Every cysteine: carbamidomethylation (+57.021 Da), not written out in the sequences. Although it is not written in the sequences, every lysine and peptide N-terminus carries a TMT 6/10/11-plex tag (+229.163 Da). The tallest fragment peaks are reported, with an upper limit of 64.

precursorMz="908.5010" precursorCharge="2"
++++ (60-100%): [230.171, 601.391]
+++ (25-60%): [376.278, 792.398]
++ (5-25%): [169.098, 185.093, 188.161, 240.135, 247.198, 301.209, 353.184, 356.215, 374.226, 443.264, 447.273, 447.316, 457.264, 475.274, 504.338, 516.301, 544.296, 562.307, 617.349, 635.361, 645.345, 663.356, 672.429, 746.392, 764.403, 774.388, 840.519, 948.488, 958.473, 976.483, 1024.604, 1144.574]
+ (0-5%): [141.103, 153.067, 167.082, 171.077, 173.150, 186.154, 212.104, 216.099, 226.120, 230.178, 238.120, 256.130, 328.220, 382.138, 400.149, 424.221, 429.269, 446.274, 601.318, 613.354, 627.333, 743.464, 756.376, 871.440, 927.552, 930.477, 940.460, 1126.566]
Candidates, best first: no confident match
Precursor neutral mass: 1814.987 Da

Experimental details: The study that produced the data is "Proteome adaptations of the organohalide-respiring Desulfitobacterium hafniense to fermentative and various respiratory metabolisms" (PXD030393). Sampled organism(s): Desulfitobacterium hafniense DCB-2. Digestion protease: trypsin. Note that the data were acquired on Orbitrap Fusion Lumos with HCD fragmentation.